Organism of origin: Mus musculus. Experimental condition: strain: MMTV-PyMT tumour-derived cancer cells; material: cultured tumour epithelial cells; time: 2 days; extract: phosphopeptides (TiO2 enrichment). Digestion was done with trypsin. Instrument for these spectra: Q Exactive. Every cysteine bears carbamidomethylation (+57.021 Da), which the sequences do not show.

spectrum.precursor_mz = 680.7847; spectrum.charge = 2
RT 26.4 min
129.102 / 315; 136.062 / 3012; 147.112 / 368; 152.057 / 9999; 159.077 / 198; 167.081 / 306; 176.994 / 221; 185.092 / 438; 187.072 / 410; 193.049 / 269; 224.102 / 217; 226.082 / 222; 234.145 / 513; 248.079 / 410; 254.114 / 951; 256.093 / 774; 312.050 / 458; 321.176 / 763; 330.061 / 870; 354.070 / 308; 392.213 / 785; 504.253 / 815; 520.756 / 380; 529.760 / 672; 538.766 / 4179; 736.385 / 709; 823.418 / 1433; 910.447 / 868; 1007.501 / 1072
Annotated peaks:
147.112	y1
234.145	y2
321.176	y3
392.213	y4
736.385	y8
823.418	y9
910.447	y10
1007.501	y11
504.253	y11++
187.072	b2
354.070	b3
129.102	y1-H2O
538.766	y12-H3PO4++
256.093	b3-H3PO4
159.077	a2
167.081	int PS-H2O
185.092	int PS
Top hit: DAS(ph)PSSSSAVASSK, probability 0.99
Mods: phosphorylation on S3
Elemental formula: C50H86N15O27P
Bonds covered: 9 of 13
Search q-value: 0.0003
Protein: Periphilin-1 (Pphln1, Q8K2H1)
Location: 217-230
Residues the ladder does not order: D1-A2, S7-V10